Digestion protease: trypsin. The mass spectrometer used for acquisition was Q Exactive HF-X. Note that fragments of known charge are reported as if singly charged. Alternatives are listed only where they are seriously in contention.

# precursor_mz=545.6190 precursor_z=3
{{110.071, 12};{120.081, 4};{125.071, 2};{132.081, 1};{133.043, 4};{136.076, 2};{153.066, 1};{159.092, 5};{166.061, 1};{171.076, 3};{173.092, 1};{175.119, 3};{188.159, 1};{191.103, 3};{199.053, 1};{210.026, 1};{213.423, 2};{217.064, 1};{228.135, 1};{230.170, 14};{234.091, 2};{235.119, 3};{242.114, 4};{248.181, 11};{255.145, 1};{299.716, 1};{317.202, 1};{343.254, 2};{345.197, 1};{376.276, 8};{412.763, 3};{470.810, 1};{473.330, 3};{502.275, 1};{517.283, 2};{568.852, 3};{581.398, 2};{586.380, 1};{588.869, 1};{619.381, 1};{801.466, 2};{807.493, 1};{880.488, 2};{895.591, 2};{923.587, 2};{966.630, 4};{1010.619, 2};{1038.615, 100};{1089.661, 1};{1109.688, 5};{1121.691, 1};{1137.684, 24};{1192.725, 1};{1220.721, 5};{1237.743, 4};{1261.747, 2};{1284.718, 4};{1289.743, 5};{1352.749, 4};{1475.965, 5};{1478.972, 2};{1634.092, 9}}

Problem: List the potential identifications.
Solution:
  (+229.16)-LVRPEVDVM(+15.99)C(+57.02)TA [0.99]

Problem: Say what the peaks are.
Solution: 133.043 (imm C(cam)); 173.092 (y2-H2O); 191.103 (y2); 230.170 (tag ion); 299.716 (b3^2); 343.254 (b1); 412.763 (b5^2); 581.398 (b3-NH3); 807.493 (b5-NH3); 895.591 (a6); 923.587 (b6); 1010.619 (a7); 1038.615 (b7); 1109.688 (a8); 1137.684 (b8); 1220.721 (b9-CH4SO); 1284.718 (b9)

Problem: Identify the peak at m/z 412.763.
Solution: You are looking at b5^2 at m/z 412.763, which corresponds to the first 5 residues (LVRPE), charge 2+.

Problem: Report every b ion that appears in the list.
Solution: b1, b3, b5, b6, b7, b8 and b9.

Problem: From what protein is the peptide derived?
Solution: Albumin (ALB, P02768), residues 139 to 150.